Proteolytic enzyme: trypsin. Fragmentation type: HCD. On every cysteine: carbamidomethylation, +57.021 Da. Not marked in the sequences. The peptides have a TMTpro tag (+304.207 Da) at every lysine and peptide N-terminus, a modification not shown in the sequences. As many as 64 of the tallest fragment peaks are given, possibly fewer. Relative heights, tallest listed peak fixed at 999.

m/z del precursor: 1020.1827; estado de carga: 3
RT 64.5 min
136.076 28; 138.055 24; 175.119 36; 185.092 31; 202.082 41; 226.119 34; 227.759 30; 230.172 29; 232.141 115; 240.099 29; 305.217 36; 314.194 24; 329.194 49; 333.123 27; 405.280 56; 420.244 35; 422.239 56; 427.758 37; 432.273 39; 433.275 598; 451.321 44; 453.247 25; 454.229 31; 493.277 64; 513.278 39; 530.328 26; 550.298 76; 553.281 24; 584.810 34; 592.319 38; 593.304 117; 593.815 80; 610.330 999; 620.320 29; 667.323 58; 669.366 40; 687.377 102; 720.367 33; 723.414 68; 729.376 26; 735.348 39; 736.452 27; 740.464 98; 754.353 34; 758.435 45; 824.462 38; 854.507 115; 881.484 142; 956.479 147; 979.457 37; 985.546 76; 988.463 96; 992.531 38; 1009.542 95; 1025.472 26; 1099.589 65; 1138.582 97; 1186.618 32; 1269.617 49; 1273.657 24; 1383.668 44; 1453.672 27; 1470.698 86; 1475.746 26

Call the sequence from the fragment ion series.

For the precursor at m/z 1020.1827 in charge state 3+, the neutral mass is 3057.526 Da.

y-ion ladder, read starting at the C-terminus, from H2O plus a proton (19.018):
y1 175.119: +156.101 = R
y3 329.194: +154.075 = perhaps G + P (order unknown)
y5 513.278: +184.084 = perhaps P + S (order unknown)
y6 610.330: +97.052 = P
y7 723.414: +113.084 = L/I
y8 824.462: +101.048 = T
y9 881.484: +57.022 = G
y10 1009.542: +128.058 = Q
y11 1138.582: +129.040 = E
y12 1269.617: +131.035 = M
y13 1383.668: +114.051 = N
y14 1470.698: +87.030 = S
The whole peptide (MH+) lies 1587.84 above the last y ion, matching a stretch that the mass alone does not identify

From the N-terminus, the b series, with one proton (1.007) as its origin:
b1 433.275: +432.268 = Q with the terminal +304.21
b2 530.328: +97.053 = P
b4 740.464: +210.136 = perhaps L/I + P (order unknown)
b5 854.507: +114.043 = N
b6 985.546: +131.039 = M
b7 1099.589: +114.043 = N
b8 1186.618: +87.029 = S
b9 1273.657: +87.039 = S
b11 1475.746: +202.089 = perhaps A + M, or T + T (order unknown)

From b 1475.746, y 1470.698 and the neutral mass: 113.10 = L/I

Sequence with mass gaps: QP[gap 210.136]NMNSS[gap 202.089]LSNMEQGTLP[gap 184.084][gap 154.075]R. Read L as L or I.

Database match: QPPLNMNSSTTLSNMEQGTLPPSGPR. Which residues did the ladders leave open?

The gap of 210.136 is PL, calculated 210.137.
The gap of 202.089 is TT, calculated 202.095.
The gap of 184.084 is PS, calculated 184.085.
The gap of 154.075 is GP, calculated 154.074.
The peptide's calculated mass is 3057.518 Da.

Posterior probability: 0.99
Peak assignments:
- 175.12: y1
- 329.19: y3
- 513.28: y5
- 610.33: y6
- 723.41: y7
- 824.46: y8
- 881.48: y9
- 1009.54: y10
- 1138.58: y11
- 1269.62: y12
- 1383.67: y13
- 1470.70: y14
- 433.28: b1
- 530.33: b2
- 740.46: b4
- 854.51: b5
- 985.55: b6
- 1099.59: b7
- 1186.62: b8
- 1273.66: b9
- 1475.75: b11
- 592.32: y6-H2O
- 593.30: y6-NH3
- 1453.67: y14-NH3
- 405.28: a1
- 185.09: internal PS
- 202.08: internal NS
- 333.12: internal MNS
- 422.24: internal PPLN
- 553.28: internal PPLNM
- 667.32: internal PPLNMN
- 305.22: whole tag